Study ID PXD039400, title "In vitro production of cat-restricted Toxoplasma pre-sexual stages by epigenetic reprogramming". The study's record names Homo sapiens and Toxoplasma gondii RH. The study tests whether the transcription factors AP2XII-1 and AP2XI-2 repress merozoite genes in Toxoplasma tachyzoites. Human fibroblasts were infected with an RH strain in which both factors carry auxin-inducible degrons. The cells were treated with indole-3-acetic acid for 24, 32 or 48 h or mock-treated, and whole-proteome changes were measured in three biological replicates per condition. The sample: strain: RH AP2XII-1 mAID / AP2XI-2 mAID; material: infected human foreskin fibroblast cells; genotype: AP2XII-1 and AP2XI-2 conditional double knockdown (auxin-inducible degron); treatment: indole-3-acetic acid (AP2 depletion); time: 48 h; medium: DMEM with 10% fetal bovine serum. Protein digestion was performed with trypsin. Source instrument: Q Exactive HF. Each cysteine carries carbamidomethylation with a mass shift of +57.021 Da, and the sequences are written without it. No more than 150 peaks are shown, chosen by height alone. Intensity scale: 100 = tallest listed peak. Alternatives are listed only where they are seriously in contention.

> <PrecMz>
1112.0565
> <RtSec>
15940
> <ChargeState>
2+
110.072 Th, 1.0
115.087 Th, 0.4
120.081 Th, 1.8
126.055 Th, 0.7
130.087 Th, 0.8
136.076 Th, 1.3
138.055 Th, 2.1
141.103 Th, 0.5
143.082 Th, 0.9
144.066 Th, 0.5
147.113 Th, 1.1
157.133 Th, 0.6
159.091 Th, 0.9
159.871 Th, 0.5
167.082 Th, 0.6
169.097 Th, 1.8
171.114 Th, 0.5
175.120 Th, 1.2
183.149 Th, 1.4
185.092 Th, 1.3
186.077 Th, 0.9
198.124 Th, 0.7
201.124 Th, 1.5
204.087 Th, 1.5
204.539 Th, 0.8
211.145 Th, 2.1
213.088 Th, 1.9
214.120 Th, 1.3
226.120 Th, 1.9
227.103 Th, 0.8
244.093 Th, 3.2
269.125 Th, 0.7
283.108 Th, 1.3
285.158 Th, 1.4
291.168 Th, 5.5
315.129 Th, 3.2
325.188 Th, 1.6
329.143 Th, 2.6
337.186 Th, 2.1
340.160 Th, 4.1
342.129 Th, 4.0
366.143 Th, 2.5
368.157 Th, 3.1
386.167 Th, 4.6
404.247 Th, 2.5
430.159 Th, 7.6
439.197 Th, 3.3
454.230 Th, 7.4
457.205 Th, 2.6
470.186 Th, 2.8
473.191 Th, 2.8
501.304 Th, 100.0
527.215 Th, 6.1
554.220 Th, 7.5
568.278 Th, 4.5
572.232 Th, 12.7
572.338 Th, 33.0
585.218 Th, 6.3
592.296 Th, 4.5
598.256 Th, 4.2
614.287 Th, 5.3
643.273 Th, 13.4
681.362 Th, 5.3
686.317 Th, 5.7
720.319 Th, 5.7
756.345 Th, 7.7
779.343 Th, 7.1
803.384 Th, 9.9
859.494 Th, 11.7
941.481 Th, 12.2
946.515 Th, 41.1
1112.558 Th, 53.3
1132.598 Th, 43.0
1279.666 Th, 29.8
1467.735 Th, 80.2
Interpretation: AAAGDADALSTFWSSSLAPLGSK
Confidence in the match: 99%
Not ruled out: none
Modified residues: none; Formula: C98H151N25O34; Calculated monoisotopic mass: 2222.0855 Da; Explained intensity: 69%; Cleavages seen: 16 of 22; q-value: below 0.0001; Neutral mass: 2222.098 Da; Order not shown by the fragments: G4-D5, S10-T11, S15-L17, G21-S22
Peak labels: 115.087 a2, 120.081 immonium F, 130.087 y1-NH3, 141.103 int(AP-CO), 143.082 b2, 147.113 y1, 159.091 immonium W, 169.097 int(AP), 171.114 int(LG), 183.149 int(PL-CO), 201.124 int(LS), 211.145 int(PL), 214.120 b3, 244.093 int(AGD), 291.168 y3, 315.129 int(AAGD), 368.157 b5-H2O, 386.167 b5, 404.247 y4, 439.197 b6-H2O, 457.205 b6, 501.304 y5, 554.220 b7-H2O, 572.232 b7, 572.338 y6, 643.273 b8, 756.345 b9, 859.494 y9, 946.515 y10, 1132.598 y11, 1279.666 y12, 1467.735 y14